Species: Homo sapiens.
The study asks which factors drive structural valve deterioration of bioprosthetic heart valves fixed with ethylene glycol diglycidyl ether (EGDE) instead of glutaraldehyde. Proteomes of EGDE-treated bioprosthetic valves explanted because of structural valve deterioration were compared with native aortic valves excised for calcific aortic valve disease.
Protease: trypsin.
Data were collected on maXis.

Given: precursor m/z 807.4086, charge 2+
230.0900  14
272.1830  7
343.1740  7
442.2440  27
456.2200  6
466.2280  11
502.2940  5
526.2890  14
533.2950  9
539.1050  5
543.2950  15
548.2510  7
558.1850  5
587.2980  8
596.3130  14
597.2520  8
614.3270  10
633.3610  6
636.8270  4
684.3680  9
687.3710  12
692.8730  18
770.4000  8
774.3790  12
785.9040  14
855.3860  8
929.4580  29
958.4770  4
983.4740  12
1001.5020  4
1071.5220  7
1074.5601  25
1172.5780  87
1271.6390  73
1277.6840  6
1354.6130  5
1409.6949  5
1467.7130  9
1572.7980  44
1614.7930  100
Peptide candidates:
* [Carbamyl]-WIVTAAHC[Carbamidomethyl]VETGVK 90%
Formula: C71H112N20O21S
Precursor mass error: -0.3 ppm
Share of listed intensity explained: 52%
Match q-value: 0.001
Protein match: Coagulation factor IX (F9, P00740)
Species: Homo sapiens
Measured neutral mass: 1612.803 Da
Order not fixed by the main ion series: H7-V9, E10-V13
Fragment ions: b1+ (230.0900), b2+ (343.1740), b3+ (442.2440), y8-H2O++ (456.2200), y5+ (533.2950), b4+ (543.2950), b5-H2O+ (596.3130), b5+ (614.3270), y13++ (692.8730), y7-H2O+ (774.3790), y8+ (929.4580), y9-NH3+ (983.4740), y10+ (1071.5220), y11+ (1172.5780), y12+ (1271.6390), b13+ (1467.7130)